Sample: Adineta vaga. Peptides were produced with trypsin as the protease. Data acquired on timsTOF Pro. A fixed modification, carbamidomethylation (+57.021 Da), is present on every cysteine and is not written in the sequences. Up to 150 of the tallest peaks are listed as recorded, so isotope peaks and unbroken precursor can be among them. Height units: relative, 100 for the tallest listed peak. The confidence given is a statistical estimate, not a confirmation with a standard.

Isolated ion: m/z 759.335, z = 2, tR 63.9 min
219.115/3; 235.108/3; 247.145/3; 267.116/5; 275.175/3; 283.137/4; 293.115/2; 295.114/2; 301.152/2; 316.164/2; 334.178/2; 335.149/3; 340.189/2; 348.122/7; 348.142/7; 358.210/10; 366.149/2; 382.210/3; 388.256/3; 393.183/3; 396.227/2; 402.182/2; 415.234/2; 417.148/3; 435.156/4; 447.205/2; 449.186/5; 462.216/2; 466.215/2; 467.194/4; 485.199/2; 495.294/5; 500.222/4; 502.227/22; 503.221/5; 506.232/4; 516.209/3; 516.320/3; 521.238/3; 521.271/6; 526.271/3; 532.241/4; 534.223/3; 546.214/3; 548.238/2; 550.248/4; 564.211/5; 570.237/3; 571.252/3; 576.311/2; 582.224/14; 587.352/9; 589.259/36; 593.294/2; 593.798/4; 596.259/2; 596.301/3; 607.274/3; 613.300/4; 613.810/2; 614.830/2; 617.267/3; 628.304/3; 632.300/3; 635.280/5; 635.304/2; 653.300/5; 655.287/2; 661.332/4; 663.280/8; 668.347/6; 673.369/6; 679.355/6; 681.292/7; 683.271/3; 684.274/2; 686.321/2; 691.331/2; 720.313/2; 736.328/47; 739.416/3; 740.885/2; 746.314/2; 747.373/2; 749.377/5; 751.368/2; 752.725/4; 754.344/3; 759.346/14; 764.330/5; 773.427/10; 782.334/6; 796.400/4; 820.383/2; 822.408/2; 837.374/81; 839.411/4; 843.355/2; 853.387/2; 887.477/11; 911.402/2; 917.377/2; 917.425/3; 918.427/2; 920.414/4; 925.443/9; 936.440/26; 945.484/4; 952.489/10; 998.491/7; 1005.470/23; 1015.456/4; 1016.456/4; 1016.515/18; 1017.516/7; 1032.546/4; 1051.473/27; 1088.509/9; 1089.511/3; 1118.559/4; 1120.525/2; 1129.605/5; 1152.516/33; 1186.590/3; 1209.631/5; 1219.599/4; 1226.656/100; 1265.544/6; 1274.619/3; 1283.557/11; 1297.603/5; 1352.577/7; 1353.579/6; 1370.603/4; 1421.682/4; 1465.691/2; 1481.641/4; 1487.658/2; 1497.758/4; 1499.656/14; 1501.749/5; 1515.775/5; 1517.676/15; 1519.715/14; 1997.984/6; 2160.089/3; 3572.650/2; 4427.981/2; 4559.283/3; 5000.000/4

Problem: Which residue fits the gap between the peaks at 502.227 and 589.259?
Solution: For a gap of 87.032, the match is serine (S), with residue mass 87.032.

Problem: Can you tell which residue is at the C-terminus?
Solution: Arginine (R)

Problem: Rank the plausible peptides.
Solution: FSMTDVTFSPDDR
Probability correct: 99%
Alternative assignments: none close

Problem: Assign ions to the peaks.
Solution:
* 502.23 = y4
* 589.26 = y5
* 736.33 = y6
* 837.37 = y7
* 936.44 = y8
* 1051.47 = y9
* 1152.52 = y10
* 1283.56 = y11
* 1370.60 = y12
* 235.11 = b2
* 366.15 = b3
* 467.19 = b4
* 582.22 = b5
* 681.29 = b6
* 782.33 = b7
* 485.20 = y4-NH3
* 571.25 = y5-H2O
* 1265.54 = y11-H2O
* 1352.58 = y12-H2O
* 348.14 = b3-H2O
* 449.19 = b4-H2O
* 564.21 = b5-H2O
* 663.28 = b6-H2O
* 764.33 = b7-H2O
* 911.40 = b8-H2O
* 653.30 = a6
* 754.34 = a7
* 348.12 = int(MTD)
* 435.16 = int(SMTD)
* 1353.58 = y12-H2O M+1

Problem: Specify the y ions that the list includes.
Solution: y4, y5, y6, y7, y8, y9, y10, y11 and y12.

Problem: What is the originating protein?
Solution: WD repeat-containing protein 70 (XAT740_LOCUS15034, A0A814JDF9, Adineta ricciae), residues 399 to 411; it is shared, with other genes numbering 10.

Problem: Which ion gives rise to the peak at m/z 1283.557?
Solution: Peak at m/z 1283.557, assigned y11: the last 11 residues (MTDVTFSPDDR), charge 1+.

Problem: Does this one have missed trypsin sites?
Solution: Zero.